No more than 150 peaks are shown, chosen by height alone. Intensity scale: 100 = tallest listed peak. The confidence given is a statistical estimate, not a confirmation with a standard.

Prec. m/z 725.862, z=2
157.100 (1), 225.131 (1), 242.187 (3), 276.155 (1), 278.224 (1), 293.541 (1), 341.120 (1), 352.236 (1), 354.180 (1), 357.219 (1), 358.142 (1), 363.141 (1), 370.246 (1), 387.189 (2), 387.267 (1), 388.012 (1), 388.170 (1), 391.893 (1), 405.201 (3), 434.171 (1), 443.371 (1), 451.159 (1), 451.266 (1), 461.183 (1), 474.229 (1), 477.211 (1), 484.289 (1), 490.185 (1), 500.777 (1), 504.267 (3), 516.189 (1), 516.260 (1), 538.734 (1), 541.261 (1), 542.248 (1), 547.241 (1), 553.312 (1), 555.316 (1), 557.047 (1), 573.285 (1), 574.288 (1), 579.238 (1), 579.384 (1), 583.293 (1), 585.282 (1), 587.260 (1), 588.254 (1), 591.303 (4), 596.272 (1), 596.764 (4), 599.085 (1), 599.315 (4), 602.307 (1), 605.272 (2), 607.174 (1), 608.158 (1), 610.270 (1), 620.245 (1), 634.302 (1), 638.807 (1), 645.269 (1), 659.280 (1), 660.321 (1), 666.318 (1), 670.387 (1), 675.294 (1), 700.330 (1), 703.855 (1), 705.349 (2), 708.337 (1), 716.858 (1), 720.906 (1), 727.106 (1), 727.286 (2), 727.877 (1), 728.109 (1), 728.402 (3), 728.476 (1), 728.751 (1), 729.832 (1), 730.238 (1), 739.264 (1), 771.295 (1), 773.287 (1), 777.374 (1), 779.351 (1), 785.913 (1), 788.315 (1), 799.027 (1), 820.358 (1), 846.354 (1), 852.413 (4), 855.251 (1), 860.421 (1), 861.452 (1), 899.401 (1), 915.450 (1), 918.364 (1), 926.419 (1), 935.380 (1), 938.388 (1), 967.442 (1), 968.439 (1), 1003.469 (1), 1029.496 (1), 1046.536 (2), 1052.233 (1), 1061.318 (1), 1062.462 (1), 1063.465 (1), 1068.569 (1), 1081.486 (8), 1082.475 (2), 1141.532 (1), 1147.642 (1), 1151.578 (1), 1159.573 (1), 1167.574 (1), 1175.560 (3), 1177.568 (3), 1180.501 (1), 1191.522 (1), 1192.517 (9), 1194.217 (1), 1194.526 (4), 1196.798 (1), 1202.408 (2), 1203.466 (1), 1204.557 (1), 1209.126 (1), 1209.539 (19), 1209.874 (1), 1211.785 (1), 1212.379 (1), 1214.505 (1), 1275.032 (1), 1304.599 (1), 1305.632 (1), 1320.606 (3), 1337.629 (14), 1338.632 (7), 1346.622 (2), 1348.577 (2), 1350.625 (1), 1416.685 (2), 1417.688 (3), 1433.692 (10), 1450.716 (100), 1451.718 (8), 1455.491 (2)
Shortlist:
- LKQNDFNSVEEK, 0.99
Molecular formula: C62H99N17O23 | Calculated mass: 1449.7100 Da | Matched intensity: 71% | Cleavages seen: 11 of 11
Explained peaks: precursor = 1450.716, y10 = 1209.539, y11 = 1337.629, y10-17 = 1192.517, precursor iso1 = 1451.718, y9 = 1081.486, y11 iso1 = 1338.632, y5 = 591.303, b5 = 599.315, y7 = 852.413, y10-17^2 = 596.764, y11-17 = 1320.606, b2 = 242.187, y3 = 405.201, b10 = 1175.560, y4 = 504.267, y10^2 = 605.272, y3-18 = 387.189, b9 = 1046.536, y6 = 705.349, b3 = 370.246, y10-18^2 = 596.272, y8 = 967.442, y9-18 = 1063.465, b3-18 = 352.236, y10-18 = 1191.522, b7 = 860.421, b8^2 = 474.229, precursor-18^2 = 716.858, y5-18 = 573.285, y2 = 276.155, y5-18 iso1 = 574.288, b9-17 = 1029.496, y11-18^2 = 660.321, b4 = 484.289, y3-17 = 388.170, b11 = 1304.599, y8 iso1 = 968.439

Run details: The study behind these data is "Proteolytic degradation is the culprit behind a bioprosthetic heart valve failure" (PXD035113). Organism: Homo sapiens. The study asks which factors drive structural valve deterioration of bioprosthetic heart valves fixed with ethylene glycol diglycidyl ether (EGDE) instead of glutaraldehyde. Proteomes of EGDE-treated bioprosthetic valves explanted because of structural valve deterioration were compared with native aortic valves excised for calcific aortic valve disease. Protein digestion was performed with trypsin. Data acquired on maXis.